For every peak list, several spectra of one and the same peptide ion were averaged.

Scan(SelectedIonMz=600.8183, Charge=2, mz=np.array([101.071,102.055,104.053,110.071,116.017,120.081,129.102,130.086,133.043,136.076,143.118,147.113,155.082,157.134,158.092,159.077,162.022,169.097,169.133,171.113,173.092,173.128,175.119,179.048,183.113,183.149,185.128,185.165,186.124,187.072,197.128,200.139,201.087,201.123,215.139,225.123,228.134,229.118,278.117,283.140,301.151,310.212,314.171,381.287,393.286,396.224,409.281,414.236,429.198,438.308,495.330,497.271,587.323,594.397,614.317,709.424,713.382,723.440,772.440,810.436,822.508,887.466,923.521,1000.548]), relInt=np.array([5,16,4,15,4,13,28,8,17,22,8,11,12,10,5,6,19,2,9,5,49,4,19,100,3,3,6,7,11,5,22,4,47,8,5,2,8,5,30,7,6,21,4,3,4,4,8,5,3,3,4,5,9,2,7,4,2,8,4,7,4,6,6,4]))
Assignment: AELDGKPVIVC(+57.02) [confident, 99%]
Modifications: carbamidomethylation on C11 | Matched intensity: 51% | Backbone bonds with an ion: 7 of 10 | From protein: Uridine phosphorylase (udp, P12758) | Residues: 55-65 | Organism: Escherichia coli | Order not shown by the fragments: A1-E2, G5-K6, P7-V8
Explained peaks: 102.055 Imm-E; 133.043 Imm-C(cam); 173.092 a2; 179.048 y1; 201.087 b2; 278.117 y2; 301.151 internal DGK; 310.212 internal PVI; 314.171 b3; 409.281 internal PVIV; 414.236 internal LDGK; 429.198 b4; 438.308 internal KPVI; 587.323 y5; 614.317 b6; 772.440 y7; 810.436 b8; 887.466 y8; 923.521 b9; 1000.548 y9

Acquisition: The sample was prepared from Escherichia coli. The peptide ions were fragmented by HCD.